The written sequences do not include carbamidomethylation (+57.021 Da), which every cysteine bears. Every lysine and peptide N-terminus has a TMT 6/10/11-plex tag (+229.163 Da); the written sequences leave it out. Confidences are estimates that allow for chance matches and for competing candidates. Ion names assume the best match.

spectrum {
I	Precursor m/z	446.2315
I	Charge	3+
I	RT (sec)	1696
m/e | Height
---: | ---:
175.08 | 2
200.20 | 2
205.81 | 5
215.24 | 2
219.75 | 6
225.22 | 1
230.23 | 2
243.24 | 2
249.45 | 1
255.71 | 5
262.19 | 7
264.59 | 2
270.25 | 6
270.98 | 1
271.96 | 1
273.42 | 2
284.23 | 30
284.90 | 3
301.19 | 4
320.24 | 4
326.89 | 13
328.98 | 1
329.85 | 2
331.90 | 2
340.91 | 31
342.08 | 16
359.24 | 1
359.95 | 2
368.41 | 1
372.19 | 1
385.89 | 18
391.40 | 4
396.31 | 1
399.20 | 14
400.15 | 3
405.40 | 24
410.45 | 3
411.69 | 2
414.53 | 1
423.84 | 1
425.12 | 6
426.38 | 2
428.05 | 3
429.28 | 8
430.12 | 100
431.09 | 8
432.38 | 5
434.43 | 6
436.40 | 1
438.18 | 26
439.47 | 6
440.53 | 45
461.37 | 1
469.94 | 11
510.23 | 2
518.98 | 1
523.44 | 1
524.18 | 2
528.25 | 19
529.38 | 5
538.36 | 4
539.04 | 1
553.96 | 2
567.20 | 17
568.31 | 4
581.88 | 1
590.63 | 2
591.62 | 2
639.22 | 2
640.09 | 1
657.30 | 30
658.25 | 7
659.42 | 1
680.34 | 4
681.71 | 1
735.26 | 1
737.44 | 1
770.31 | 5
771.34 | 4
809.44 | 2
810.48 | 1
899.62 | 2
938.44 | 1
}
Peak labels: y3²⁺ (200.20); y2 (262.19); b3²⁺ (284.23); b1 (301.19); b4²⁺ (340.91); y6²⁺ (385.89); y3 (399.20); y3+i (400.15); b5²⁺ (405.40); b2 (438.18); prec-H2O³⁺ (440.53); b6²⁺ (469.94); y4 (528.25); y4+i (529.38); b7²⁺ (538.36); b3 (567.20); b3+i (568.31); y5 (657.30); y5+i (658.25); b4 (680.34); y6 (770.31); b5 (809.44); b5+i (810.48)
Match: AHELEEHSR
Reliability: secure
PTMs: only the fixed ones; Precursor error: -0.6 ppm; Bonds covered: 7 of 8; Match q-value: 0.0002; From protein: Zinc finger protein (PAPYR_4859, A0ABQ8UP74); Protein positions: 372-380; Stretches of unproven order: S8-R9

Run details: Source organism: Paratrimastix pyriformis. Recorded for this sample: material: cells; tmt channels: differential centrifugation subcellular fractions (LOPIT). Digest: trypsin. The spectra come from Orbitrap Fusion, and fragmentation was by CID. MS2 resolution: low (0.5 m/z tolerance).